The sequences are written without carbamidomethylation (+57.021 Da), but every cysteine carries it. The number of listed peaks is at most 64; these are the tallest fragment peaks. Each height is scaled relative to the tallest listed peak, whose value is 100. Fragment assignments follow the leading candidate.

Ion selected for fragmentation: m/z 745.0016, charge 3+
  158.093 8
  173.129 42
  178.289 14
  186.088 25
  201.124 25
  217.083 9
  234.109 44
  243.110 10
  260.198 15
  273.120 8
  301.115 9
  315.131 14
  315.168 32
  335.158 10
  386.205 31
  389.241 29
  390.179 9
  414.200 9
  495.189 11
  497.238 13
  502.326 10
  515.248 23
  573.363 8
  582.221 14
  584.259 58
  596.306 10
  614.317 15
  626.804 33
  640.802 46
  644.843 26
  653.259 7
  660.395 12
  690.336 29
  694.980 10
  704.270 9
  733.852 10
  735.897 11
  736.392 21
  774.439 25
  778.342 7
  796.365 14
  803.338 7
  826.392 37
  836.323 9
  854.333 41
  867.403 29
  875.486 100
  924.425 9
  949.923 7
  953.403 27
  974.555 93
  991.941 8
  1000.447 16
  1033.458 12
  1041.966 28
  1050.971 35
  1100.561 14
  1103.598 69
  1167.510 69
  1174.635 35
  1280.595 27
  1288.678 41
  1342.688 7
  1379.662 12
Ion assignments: y2 +TN = 234.109; y3 +T = 335.158; y4 +C = 495.189; y5 +S = 582.221; y6 +A = 653.259; y8 +SN = 854.333; y9 +V = 953.403; b3 +GAN = 243.110; b4 +F = 390.179; b7 +DKY = 796.365; b8 +A = 867.403; b9 +G = 924.425; b11 +QD = 1167.510; b11^2 = 584.259; b12 +I = 1280.595; b12^2 = 640.802; b13 +V = 1379.662; b13^2 = 690.336; b14^2 +S = 733.852; b16^2 +NA = 826.392; b18^2 +SC = 949.923; b19^2 +T = 1000.447; b20^2 +T = 1050.971; y2-NH3 = 217.083; y8-H2O = 836.323; b19-NH3^2 = 991.941; b20-H2O^2 = 1041.966; internal AN-CO = 158.093; internal AN = 186.088; internal SNA = 273.120; internal GQD = 301.115; internal GQDI = 414.200
Best hit: GANFDKYAGQDIVSNASCTTN - confident, 99%
Formula: C92H141N27O36S; Theoretical neutral mass: 2231.9753 Da; Error: +3.4 ppm; Intensity explained: 46%; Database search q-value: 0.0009; Protein match: Glyceraldehyde-3-phosphate dehydrogenase A (gapA, P0A9B4); Position in protein: 133-153; Observed mass: 2231.983 Da; Peptide ends: one end was not made by the enzyme

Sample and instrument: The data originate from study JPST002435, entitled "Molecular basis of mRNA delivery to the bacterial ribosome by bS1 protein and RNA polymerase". In terms of species, the sample is from Escherichia coli. The sample: fraction: peptide SEC fraction 10. Digested with trypsin. Fragmentation was carried out by HCD, with Orbitrap Fusion Lumos as the instrument.